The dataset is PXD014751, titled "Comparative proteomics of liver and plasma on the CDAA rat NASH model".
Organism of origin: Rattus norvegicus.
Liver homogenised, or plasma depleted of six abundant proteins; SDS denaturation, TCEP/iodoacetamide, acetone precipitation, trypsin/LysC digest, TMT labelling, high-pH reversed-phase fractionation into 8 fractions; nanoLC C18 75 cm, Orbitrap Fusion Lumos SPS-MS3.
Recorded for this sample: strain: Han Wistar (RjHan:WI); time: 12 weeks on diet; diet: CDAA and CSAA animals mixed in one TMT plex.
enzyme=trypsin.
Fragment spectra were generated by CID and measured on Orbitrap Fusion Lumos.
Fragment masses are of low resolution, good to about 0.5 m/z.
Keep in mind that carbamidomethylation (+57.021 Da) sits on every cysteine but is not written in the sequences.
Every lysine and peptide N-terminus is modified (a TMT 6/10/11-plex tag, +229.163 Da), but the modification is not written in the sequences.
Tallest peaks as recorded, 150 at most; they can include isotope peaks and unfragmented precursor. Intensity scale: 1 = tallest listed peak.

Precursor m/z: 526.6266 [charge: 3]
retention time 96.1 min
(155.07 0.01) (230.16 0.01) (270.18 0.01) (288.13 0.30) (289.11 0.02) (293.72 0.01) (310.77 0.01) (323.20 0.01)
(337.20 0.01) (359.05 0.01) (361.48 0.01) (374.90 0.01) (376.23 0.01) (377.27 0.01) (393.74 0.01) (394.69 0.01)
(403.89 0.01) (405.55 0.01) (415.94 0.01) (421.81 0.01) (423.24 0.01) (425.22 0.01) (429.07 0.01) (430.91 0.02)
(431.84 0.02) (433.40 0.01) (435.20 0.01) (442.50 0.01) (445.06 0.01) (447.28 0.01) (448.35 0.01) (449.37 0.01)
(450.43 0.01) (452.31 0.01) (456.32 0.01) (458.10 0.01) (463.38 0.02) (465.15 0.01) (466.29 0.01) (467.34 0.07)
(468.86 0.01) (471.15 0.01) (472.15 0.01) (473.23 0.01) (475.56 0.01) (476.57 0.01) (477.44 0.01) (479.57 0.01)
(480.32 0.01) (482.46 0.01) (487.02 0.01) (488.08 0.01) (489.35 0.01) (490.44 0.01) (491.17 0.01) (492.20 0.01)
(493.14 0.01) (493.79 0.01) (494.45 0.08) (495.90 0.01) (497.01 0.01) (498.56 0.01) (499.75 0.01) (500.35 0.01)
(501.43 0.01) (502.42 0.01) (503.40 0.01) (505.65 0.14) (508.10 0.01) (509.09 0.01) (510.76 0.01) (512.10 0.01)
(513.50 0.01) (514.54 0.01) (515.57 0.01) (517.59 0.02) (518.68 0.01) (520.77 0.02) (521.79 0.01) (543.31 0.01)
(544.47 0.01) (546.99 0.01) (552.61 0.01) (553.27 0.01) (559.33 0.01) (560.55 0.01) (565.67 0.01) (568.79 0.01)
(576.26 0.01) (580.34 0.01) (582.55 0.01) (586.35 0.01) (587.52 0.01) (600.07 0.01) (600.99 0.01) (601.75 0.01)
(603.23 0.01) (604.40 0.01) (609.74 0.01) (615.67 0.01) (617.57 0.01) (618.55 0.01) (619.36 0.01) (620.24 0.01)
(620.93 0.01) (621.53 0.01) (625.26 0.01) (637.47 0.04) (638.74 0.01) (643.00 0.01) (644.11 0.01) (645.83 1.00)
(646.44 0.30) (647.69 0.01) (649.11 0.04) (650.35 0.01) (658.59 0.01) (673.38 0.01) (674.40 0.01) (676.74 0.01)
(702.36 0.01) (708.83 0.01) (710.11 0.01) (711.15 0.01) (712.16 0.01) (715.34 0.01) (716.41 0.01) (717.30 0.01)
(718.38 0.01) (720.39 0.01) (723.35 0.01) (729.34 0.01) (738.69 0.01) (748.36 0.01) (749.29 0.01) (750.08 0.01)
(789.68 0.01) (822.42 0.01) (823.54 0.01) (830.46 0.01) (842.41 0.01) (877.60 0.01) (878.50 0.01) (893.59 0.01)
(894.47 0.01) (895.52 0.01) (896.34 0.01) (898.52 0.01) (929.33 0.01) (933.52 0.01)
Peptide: YVQQNAKPGD (tentative, 40%)
Neutral mass: 1576.858 Da
Assigned peaks: 288.13 [y3] | 431.84 [b5++] | 467.34 [b6++] | 645.83 [b7++] | 520.77 [parent-H2O+++]